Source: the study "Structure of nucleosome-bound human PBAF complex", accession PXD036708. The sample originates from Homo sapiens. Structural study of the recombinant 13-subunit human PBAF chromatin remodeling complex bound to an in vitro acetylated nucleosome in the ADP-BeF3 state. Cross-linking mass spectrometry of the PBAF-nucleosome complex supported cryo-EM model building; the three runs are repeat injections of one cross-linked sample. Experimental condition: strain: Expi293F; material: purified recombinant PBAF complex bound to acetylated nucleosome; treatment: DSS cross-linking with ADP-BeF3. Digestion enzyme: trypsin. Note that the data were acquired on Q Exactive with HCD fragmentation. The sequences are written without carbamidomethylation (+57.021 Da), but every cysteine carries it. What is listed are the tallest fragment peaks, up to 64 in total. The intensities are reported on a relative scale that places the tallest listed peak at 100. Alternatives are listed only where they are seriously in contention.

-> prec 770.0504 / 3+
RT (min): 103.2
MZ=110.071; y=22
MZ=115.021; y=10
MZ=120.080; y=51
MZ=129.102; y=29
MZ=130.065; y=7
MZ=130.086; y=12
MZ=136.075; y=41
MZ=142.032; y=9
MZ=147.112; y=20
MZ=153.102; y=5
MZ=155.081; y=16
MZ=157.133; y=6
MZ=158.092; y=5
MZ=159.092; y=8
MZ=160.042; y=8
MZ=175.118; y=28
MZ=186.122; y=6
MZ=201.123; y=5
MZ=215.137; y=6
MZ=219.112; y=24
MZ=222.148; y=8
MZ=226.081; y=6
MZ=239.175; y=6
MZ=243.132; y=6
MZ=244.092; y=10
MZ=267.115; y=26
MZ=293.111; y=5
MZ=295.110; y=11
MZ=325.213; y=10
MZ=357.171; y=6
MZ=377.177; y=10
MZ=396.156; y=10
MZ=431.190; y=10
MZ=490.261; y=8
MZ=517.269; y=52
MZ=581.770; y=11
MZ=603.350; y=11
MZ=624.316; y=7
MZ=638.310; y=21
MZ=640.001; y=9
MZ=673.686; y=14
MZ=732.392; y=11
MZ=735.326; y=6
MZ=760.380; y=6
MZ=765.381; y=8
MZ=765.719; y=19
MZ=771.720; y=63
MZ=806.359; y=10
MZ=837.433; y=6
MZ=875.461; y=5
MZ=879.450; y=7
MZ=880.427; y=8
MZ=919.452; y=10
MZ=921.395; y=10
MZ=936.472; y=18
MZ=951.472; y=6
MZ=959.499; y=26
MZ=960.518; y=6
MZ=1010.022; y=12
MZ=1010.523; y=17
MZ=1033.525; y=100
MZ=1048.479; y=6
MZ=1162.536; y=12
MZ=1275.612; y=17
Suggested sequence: GKDSEFAAIENLPGFELLSDR (very high, 99%)
Modifications: none
Monoisotopic mass: 2307.1383 Da
Share of listed intensity explained: 53%
Backbone bonds with an ion: 15 of 20
From protein: Transcriptional adapter 2-beta (TADA2B, Q86TJ2)
Organism: Homo sapiens
Neutral mass: 2307.129 Da
Cleavage: one end was not made by the enzyme
Peak annotations:
175.118 → y1
377.177 → y3
490.261 → y4
603.350 → y5
732.392 → y6
879.450 → y7
936.472 → y8
1033.525 → y9
517.269 → y9^2
186.122 → b2
735.326 → b7
806.359 → b8
919.452 → b9
1048.479 → b10
1162.536 → b11
581.770 → b11^2
1275.612 → b12
638.310 → b12^2
1010.022 → b19^2
158.092 → y1-NH3
155.081 → internal PG
201.123 → internal LS
215.137 → internal IE-CO
219.112 → internal FA
226.081 → internal EN-H2O
243.132 → internal IE
244.092 → internal EN
431.190 → internal PGFE
120.080 → imm. F
1010.523 → b19^2 isotope